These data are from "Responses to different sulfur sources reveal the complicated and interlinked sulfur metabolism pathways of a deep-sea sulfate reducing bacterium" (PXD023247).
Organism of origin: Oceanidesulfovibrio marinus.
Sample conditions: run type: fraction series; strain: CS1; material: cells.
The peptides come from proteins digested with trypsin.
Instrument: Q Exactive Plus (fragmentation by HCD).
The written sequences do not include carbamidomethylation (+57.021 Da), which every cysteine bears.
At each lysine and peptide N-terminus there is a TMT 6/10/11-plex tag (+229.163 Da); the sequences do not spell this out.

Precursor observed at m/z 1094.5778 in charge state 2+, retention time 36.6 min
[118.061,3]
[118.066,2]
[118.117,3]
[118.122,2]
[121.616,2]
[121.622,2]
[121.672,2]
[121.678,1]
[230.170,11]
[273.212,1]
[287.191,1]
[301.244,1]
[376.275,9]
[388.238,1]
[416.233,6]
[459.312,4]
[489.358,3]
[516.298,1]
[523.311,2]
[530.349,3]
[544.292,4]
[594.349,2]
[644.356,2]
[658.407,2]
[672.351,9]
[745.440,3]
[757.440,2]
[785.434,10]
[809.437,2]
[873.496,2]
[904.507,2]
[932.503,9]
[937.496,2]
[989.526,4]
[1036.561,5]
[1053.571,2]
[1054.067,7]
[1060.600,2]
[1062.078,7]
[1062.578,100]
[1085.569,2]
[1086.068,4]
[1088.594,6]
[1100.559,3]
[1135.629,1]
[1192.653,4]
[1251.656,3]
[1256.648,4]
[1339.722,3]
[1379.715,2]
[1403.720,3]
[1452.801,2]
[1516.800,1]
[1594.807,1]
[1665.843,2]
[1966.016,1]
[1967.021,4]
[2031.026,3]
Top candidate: GEQQLFGVYQSQAM[Oxidation]K [almost certain, 99%]
Molecular formula: C91[13C]8H156N22[15N]2O29S; Monoisotopic mass: 2187.1400 Da; Explained intensity: 84%; Bond coverage: 13 of 14; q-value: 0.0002; Source protein: Uncharacterized protein (E8L03_18210, A0ABX6NL32); Location: 13-27; Taxon: Oceanidesulfovibrio marinus; Order not shown by the fragments: S11-Q12
Assigned peaks: y1 376.275, y2 523.311, y3 594.349, y5 809.437, y6 937.496, y7 1100.559, y9 1256.648, y10 1403.720, y11 1516.800, b1 287.191, b2 416.233, b3 544.292, b4 672.351, b5 785.434, b6 932.503, b7 989.526, b8 1088.594, b9 1251.656, b10 1379.715, b12 1594.807, b13 1665.843, y2-CH4SO 459.312, y3-CH4SO 530.349, y4-CH4SO 658.407, y5-CH4SO 745.440, y6-CH4SO 873.496, y7-CH4SO 1036.561, y8-CH4SO 1135.629, y9-CH4SO 1192.653, y10-CH4SO 1339.722, y11-CH4SO 1452.801, a2 388.238, a3 516.298, a4 644.356, a5 757.440, a6 904.507, a8 1060.600, precursor-CH4SO²⁺ 1062.578, precursor-H2O²⁺ 1085.569, precursor-NH3²⁺ 1086.068, tag ion 230.170